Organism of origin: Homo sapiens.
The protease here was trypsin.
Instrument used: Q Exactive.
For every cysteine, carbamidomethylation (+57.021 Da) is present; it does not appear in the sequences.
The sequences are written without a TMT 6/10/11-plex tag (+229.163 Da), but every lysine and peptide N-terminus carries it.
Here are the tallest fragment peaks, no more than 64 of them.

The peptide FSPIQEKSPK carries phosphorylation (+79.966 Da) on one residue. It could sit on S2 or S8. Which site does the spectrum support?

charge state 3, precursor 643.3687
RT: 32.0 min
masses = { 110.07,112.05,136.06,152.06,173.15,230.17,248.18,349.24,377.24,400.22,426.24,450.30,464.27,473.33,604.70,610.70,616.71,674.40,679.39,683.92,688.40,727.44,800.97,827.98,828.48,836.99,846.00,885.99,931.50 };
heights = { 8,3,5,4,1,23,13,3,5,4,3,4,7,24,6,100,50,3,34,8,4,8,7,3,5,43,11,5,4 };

Answer: S8 (FSPIQEKS[Phospho]PK). Supporting ion data: b2 at 464.27, b4 at 674.40 and b6 at 931.50. Fit: S8, not S2.

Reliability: secure
Assigned peaks: 230.17 = whole tag | 349.24 = a1 | 377.24 = b1 | 450.30 = y4-H3PO4^2 | 464.27 = b2 | 473.33 = y2 | 610.70 = precursor-H3PO4^3 | 674.40 = b4 | 679.39 = b8-H3PO4^2 | 683.92 = y8-H3PO4^2 | 727.44 = y9-H3PO4^2 | 931.50 = b6